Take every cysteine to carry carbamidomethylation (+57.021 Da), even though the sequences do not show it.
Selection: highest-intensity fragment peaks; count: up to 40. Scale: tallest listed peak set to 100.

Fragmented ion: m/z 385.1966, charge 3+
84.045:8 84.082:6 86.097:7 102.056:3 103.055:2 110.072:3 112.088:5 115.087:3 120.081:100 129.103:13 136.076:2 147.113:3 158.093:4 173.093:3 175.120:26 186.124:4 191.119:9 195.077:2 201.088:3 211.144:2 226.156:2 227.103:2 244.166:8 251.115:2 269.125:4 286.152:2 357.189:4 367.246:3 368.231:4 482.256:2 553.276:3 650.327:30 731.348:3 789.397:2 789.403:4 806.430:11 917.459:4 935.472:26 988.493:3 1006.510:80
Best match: FAERPGGYTR - confident, 99%
Calculated mass: 1152.5676 Da; Precursor mass error: +0.3 ppm; Intensity explained: 81%; Cleavages seen: 6 of 9; Measured neutral mass: 1152.568 Da
Peaks accounted for:
175.120  y1
553.276  y5
650.327  y6
806.430  y7
935.472  y8
1006.510  y9
158.093  y1-NH3
789.403  y7-NH3
917.459  y8-H2O
988.493  y9-H2O
191.119  a2
173.093  int(AE-CO)
201.088  int(AE)
286.152  int(ER)
357.189  int(AER)
84.045  Imm-E-H2O
102.056  Imm-E
112.088  Imm-R-NH3
120.081  Imm-F
136.076  Imm-Y

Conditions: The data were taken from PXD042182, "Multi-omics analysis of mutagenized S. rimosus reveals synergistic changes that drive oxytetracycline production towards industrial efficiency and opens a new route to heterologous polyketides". Organism: Streptomyces rimosus subsp. rimosus. Conditions of this sample: material: cells. Peptides were produced with trypsin as the protease. The data come from Q Exactive HF. Where isotope peaks gave a fragment's charge, it was converted to its singly charged m/z.